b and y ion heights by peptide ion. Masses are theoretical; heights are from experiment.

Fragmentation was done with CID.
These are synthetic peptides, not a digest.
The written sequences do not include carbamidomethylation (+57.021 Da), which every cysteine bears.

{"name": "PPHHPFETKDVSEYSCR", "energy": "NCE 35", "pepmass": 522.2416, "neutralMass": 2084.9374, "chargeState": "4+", "MZ": [157.082, 168.078, 175.119, 189.433, 195.113, 235.119, 238.455, 281.470, 283.645, 293.126, 315.152, 332.172, 335.150, 357.180, 357.647, 381.841, 396.193, 401.163, 422.182, 429.216, 458.226, 458.538, 469.231, 472.225, 501.241, 507.561, 508.211, 536.272, 539.912, 555.595, 566.283, 572.259, 585.245, 585.598, 593.786, 622.782, 631.285, 637.949, 643.320, 663.635, 687.304, 713.352, 714.288, 751.357, 760.838, 801.320, 809.364, 832.889, 842.394, 876.405, 877.894, 900.388, 943.442, 946.423, 956.420, 1015.415, 1143.510, 1186.564, 1244.558], "intensity": [5, 3, 28, 11, 11, 64, 7, 2, 12, 27, 5, 32, 49, 49, 49, 10, 26, 38, 222, 115, 69, 69, 457, 47, 218, 105, 72, 42, 999, 40, 17, 61, 400, 400, 87, 81, 139, 50, 71, 566, 223, 19, 115, 108, 118, 145, 176, 26, 23, 10, 75, 21, 9, 10, 4, 19, 5, 1, 1], "ann": ["b(4)+++", "y(2)++", "y(1)", "b(5)+++", "b(2)", "b(4)++", "b(6)+++", "b(7)+++", "b(5)++", "y(4)++", "b(8)+++", "b(3)", "y(2)", "b(6)++", "y(5)++", "y(9)+++", "b(10)+++", "y(6)++", "y(3)", "b(11)+++", "b(12)+++", "y(11)+++", "b(4)", "b(8)++", "b(13)+++", "y(12)+++", "y(8)++", "b(9)++", "y(13)+++", "b(14)+++", "b(5)", "y(9)++", "y(4)", "y(14)+++", "b(10)++", "y(10)++", "y(15)+++", "b(16)+++", "b(11)++", "y(16)+++", "y(11)++", "b(6)", "y(5)", "b(13)++", "y(12)++", "y(6)", "y(13)++", "b(14)++", "b(7)", "b(15)++", "y(14)++", "y(7)", "b(8)", "y(15)++", "b(16)++", "y(8)", "y(9)", "b(10)", "y(10)"]}

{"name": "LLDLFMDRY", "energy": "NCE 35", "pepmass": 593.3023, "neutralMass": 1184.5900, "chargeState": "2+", "MZ": [182.081, 227.175, 338.182, 342.202, 366.163, 422.705, 453.209, 455.286, 480.218, 502.765, 536.760, 584.250, 602.355, 731.318, 733.395, 844.402, 848.422, 959.429, 1004.523, 1072.513], "intensity": [72, 259, 91, 613, 5, 1, 281, 270, 36, 276, 14, 769, 187, 999, 215, 236, 40, 901, 270, 33], "ann": ["y(1)", "b(2)", "y(2)", "b(3)", "y(5)++", "y(6)++", "y(3)", "b(4)", "y(7)++", "b(8)++", "y(8)++", "y(4)", "b(5)", "y(5)", "b(6)", "y(6)", "b(7)", "y(7)", "b(8)", "y(8)"]}

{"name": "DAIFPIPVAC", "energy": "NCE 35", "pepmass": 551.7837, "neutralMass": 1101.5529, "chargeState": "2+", "MZ": [179.048, 187.071, 250.086, 300.155, 349.154, 446.207, 447.224, 544.277, 559.291, 656.344, 657.361, 754.413, 803.412, 853.482, 916.496, 924.519, 987.533], "intensity": [63, 17, 166, 168, 9, 933, 491, 4, 19, 525, 999, 10, 204, 300, 7, 108, 1], "ann": ["y(1)", "b(2)", "y(2)", "b(3)", "y(3)", "y(4)", "b(4)", "b(5)", "y(5)", "y(6)", "b(6)", "b(7)", "y(7)", "b(8)", "y(8)", "b(9)", "y(9)"]}

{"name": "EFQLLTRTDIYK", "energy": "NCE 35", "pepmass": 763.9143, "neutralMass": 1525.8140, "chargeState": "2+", "MZ": [277.118, 310.176, 405.177, 423.260, 495.274, 505.287, 518.261, 538.287, 552.788, 561.830, 609.330, 625.859, 631.345, 639.335, 690.862, 699.393, 732.393, 795.436, 888.494, 896.484, 989.541, 1009.568, 1104.568, 1122.652, 1217.652, 1250.710, 1380.716, 1397.779], "intensity": [29, 370, 118, 436, 14, 21, 95, 60, 51, 39, 35, 232, 75, 124, 53, 415, 173, 162, 121, 396, 62, 318, 999, 225, 782, 49, 453, 6], "ann": ["b(2)", "y(2)", "b(3)", "y(3)", "b(8)++", "y(8)++", "b(4)", "y(4)", "b(9)++", "y(9)++", "b(10)++", "y(10)++", "b(5)", "y(5)", "b(11)++", "y(11)++", "b(6)", "y(6)", "b(7)", "y(7)", "b(8)", "y(8)", "b(9)", "y(9)", "b(10)", "y(10)", "b(11)", "y(11)"]}

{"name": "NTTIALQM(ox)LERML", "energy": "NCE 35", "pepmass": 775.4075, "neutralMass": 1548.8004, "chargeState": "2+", "MZ": [263.142, 317.146, 419.243, 430.230, 501.267, 525.278, 548.286, 614.351, 617.338, 644.340, 661.370, 667.862, 709.860, 718.386, 808.406, 889.445, 936.464, 1002.529, 1049.548, 1120.585, 1131.571, 1233.669, 1287.673, 1334.717, 1418.713, 1435.765], "intensity": [25, 4, 50, 5, 29, 12, 31, 62, 33, 999, 41, 29, 272, 51, 21, 9, 29, 35, 40, 39, 45, 25, 82, 3, 6, 1], "ann": ["y(2)", "b(3)", "y(3)", "b(4)", "b(5)", "y(8)++", "y(4)", "b(6)", "y(10)++", "b(11)++", "y(5)", "y(11)++", "b(12)++", "y(12)++", "y(6)", "b(8)", "y(7)", "b(9)", "y(8)", "y(9)", "b(10)", "y(10)", "b(11)", "y(11)", "b(12)", "y(12)"]}

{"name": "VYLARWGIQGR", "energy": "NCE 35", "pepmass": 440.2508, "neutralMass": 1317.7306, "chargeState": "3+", "MZ": [175.119, 180.603, 232.140, 237.145, 263.139, 302.184, 358.696, 360.199, 376.223, 395.224, 423.735, 436.746, 447.260, 472.265, 473.283, 480.277, 528.807, 544.306, 572.817, 603.361, 610.338, 716.384, 789.441, 846.462, 959.546], "intensity": [1, 1, 2, 1, 109, 2, 2, 13, 18, 2, 6, 1, 1, 96, 60, 12, 999, 3, 1, 2, 124, 3, 1, 1, 1], "ann": ["y(1)", "y(3)++", "y(2)", "y(4)++", "b(2)", "b(5)++", "y(6)++", "y(3)", "b(3)", "b(6)++", "b(7)++", "y(7)++", "b(4)", "y(8)++", "y(4)", "b(8)++", "y(9)++", "b(9)++", "b(10)++", "b(5)", "y(10)++", "y(6)", "b(6)", "b(7)", "b(8)"]}

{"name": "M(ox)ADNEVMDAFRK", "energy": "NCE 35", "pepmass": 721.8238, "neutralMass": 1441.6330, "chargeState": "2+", "MZ": [219.080, 303.214, 334.107, 384.197, 433.731, 448.150, 450.282, 498.253, 521.319, 555.274, 577.192, 612.788, 636.346, 648.306, 648.771, 676.261, 767.387, 807.301, 866.455, 922.328, 993.365, 995.498, 1109.541, 1140.434, 1224.568, 1295.605, 1296.535], "intensity": [61, 84, 170, 42, 17, 63, 137, 18, 999, 539, 307, 324, 478, 210, 210, 487, 736, 69, 507, 458, 50, 214, 465, 59, 175, 40, 127], "ann": ["b(2)", "y(2)", "b(3)", "y(6)++", "y(7)++", "b(4)", "y(3)", "y(8)++", "y(4)", "y(9)++", "b(5)", "y(10)++", "y(5)", "y(11)++", "b(11)++", "b(6)", "y(6)", "b(7)", "y(7)", "b(8)", "b(9)", "y(8)", "y(9)", "b(10)", "y(10)", "y(11)", "b(11)"]}

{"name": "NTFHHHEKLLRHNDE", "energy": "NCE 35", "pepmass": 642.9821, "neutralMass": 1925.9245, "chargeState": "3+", "MZ": [216.098, 263.087, 319.146, 363.166, 377.130, 387.675, 392.191, 448.733, 500.225, 512.780, 514.189, 516.244, 572.786, 577.302, 629.328, 637.284, 670.290, 707.379, 714.361, 774.343, 775.908, 782.890, 783.374, 832.929, 856.424, 890.443, 896.458, 903.386, 906.948, 1024.553, 1031.481, 1153.596, 1290.655], "intensity": [41, 14, 10, 51, 29, 26, 33, 17, 97, 186, 136, 103, 155, 130, 50, 640, 53, 56, 550, 125, 157, 999, 999, 109, 518, 35, 166, 99, 59, 51, 7, 36, 33], "ann": ["b(2)", "y(2)", "b(5)++", "b(3)", "y(3)", "b(6)++", "y(6)++", "y(7)++", "b(4)", "y(8)++", "y(4)", "b(8)++", "b(9)++", "y(9)++", "b(10)++", "b(5)", "y(5)", "b(11)++", "y(11)++", "b(6)", "b(12)++", "y(12)++", "y(6)", "b(13)++", "y(13)++", "b(14)++", "y(7)", "b(7)", "y(14)++", "y(8)", "b(8)", "y(9)", "y(10)"]}

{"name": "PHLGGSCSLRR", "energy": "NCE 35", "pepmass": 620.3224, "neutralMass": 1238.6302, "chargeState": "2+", "MZ": [175.119, 235.119, 275.143, 331.220, 346.187, 348.203, 355.158, 405.224, 418.214, 444.304, 446.725, 455.216, 462.246, 503.267, 531.336, 533.267, 549.278, 571.796, 691.367, 709.309, 778.399, 796.341, 835.420, 892.442, 909.425, 1005.526, 1065.526, 1142.585], "intensity": [49, 999, 3, 69, 14, 130, 4, 24, 14, 29, 64, 6, 47, 434, 73, 96, 51, 410, 47, 39, 38, 18, 40, 191, 69, 164, 644, 5], "ann": ["y(1)", "b(2)", "b(6)++", "y(2)", "y(5)++", "b(3)", "b(7)++", "b(4)", "y(7)++", "y(3)", "y(8)++", "b(9)++", "b(5)", "y(9)++", "y(4)", "b(10)++", "b(6)", "y(10)++", "y(5)", "b(7)", "y(6)", "b(8)", "y(7)", "y(8)", "b(9)", "y(9)", "b(10)", "y(10)"]}

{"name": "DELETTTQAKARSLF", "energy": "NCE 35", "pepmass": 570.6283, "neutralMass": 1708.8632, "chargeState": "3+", "MZ": [166.086, 245.077, 279.170, 297.174, 358.161, 361.221, 366.202, 396.740, 460.769, 487.203, 511.293, 522.303, 561.817, 588.251, 593.341, 594.791, 612.341, 672.841, 676.862, 689.299, 716.357, 721.436, 733.404, 772.899, 790.346, 792.473, 797.925, 918.405, 920.531, 989.442, 1021.579, 1431.707], "intensity": [9, 273, 2, 1, 97, 5, 2, 22, 19, 110, 62, 15, 233, 15, 14, 17, 395, 16, 999, 10, 19, 4, 808, 61, 6, 5, 9, 4, 1, 2, 1, 1], "ann": ["y(1)", "b(2)", "y(2)", "y(5)++", "b(3)", "y(6)++", "y(3)", "y(7)++", "y(8)++", "b(4)", "y(9)++", "y(4)", "y(10)++", "b(5)", "y(5)", "b(11)++", "y(11)++", "b(12)++", "y(12)++", "b(6)", "b(13)++", "y(6)", "y(13)++", "b(14)++", "b(7)", "y(7)", "y(14)++", "b(8)", "y(8)", "b(9)", "y(9)", "b(13)"]}

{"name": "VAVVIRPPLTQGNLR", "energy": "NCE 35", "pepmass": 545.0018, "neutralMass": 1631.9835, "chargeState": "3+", "MZ": [171.113, 175.119, 230.137, 270.181, 288.203, 294.167, 319.721, 344.690, 368.247, 369.250, 401.233, 402.246, 449.759, 459.267, 473.316, 482.334, 498.285, 523.840, 576.336, 587.326, 616.380, 638.435, 673.401, 682.412, 688.374, 767.465, 801.458, 832.540, 898.510, 945.624, 995.563, 1046.672], "intensity": [162, 2, 3, 246, 3, 8, 8, 31, 3, 167, 1, 4, 5, 41, 14, 201, 187, 28, 219, 33, 5, 106, 26, 999, 26, 281, 3, 1, 3, 10, 7, 3], "ann": ["b(2)", "y(1)", "y(4)++", "b(3)", "y(2)", "y(5)++", "b(6)++", "y(6)++", "b(7)++", "b(4)", "y(7)++", "y(3)", "y(8)++", "y(4)", "b(9)++", "b(5)", "y(9)++", "b(10)++", "y(10)++", "y(5)", "b(12)++", "b(6)", "b(13)++", "y(12)++", "y(6)", "y(14)++", "y(7)", "b(8)", "y(8)", "b(9)", "y(9)", "b(10)"]}

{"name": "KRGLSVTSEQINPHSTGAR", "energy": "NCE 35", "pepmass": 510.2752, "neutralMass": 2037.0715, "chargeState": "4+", "MZ": [152.092, 175.119, 181.452, 210.110, 228.158, 246.132, 246.156, 285.203, 303.178, 314.662, 318.170, 320.182, 321.208, 342.225, 360.856, 362.868, 363.188, 371.732, 404.225, 415.248, 420.210, 432.881, 438.577, 455.309, 466.564, 470.928, 476.752, 479.769, 491.257, 499.587, 516.615, 528.597, 540.781, 542.341, 543.799, 545.625, 566.292, 579.308, 585.299, 598.315, 600.341, 605.302, 628.316, 637.333, 641.409, 648.818, 657.362, 699.342, 705.889, 725.369, 742.457, 748.876, 774.418, 792.392, 817.934, 829.489, 839.412, 877.445, 932.487, 952.496, 958.532, 1080.554, 1086.590], "intensity": [2, 84, 6, 7, 33, 26, 26, 37, 66, 175, 20, 8, 155, 19, 40, 427, 427, 208, 139, 142, 171, 189, 58, 175, 301, 164, 379, 353, 318, 267, 57, 99, 200, 63, 234, 79, 243, 50, 55, 254, 618, 563, 103, 176, 401, 999, 137, 589, 30, 309, 72, 24, 48, 26, 2, 20, 99, 3, 4, 30, 12, 4, 2], "ann": ["y(3)++", "y(1)", "b(5)+++", "y(6)+++", "b(4)++", "y(5)++", "y(2)", "b(2)", "y(3)", "y(6)++", "y(9)+++", "b(9)+++", "b(6)++", "b(3)", "y(10)+++", "b(10)+++", "y(7)++", "b(7)++", "y(4)", "b(8)++", "y(8)++", "y(12)+++", "b(12)+++", "b(4)", "y(13)+++", "b(13)+++", "y(9)++", "b(9)++", "y(5)", "y(14)+++", "b(14)+++", "y(15)+++", "y(10)++", "b(5)", "b(10)++", "b(15)+++", "y(16)+++", "b(16)+++", "y(17)+++", "b(17)+++", "b(11)++", "y(11)++", "y(6)", "y(18)+++", "b(6)", "y(12)++", "b(12)++", "y(13)++", "b(13)++", "y(7)", "b(7)", "y(14)++", "b(14)++", "y(15)++", "b(15)++", "b(8)", "y(8)", "y(17)++", "b(18)++", "y(9)", "b(9)", "y(10)", "b(10)"]}

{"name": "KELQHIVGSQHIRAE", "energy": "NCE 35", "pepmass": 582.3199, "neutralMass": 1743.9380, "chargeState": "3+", "MZ": [186.118, 219.098, 250.147, 258.145, 313.174, 318.677, 371.229, 375.199, 375.219, 377.204, 420.720, 424.753, 449.230, 453.264, 488.283, 496.780, 498.765, 499.287, 555.307, 560.809, 623.836, 625.342, 629.339, 636.346, 685.881, 687.865, 744.408, 749.430, 753.400, 763.931, 808.929, 840.432, 848.499, 897.454, 905.520, 992.552, 996.522, 1109.606, 1120.611, 1246.665], "intensity": [37, 22, 6, 58, 148, 73, 35, 599, 599, 16, 89, 264, 232, 97, 360, 128, 362, 362, 219, 224, 209, 373, 231, 289, 90, 104, 745, 151, 77, 68, 999, 87, 130, 430, 46, 41, 335, 27, 40, 11], "ann": ["b(3)++", "y(2)", "b(4)++", "b(2)", "y(5)++", "b(5)++", "b(3)", "y(3)", "b(6)++", "y(6)++", "y(7)++", "b(7)++", "y(8)++", "b(8)++", "y(4)", "b(9)++", "y(9)++", "b(4)", "y(10)++", "b(10)++", "y(11)++", "y(5)", "b(11)++", "b(5)", "b(12)++", "y(12)++", "y(13)++", "b(6)", "y(6)", "b(13)++", "y(14)++", "y(7)", "b(7)", "y(8)", "b(8)", "b(9)", "y(9)", "y(10)", "b(10)", "y(11)"]}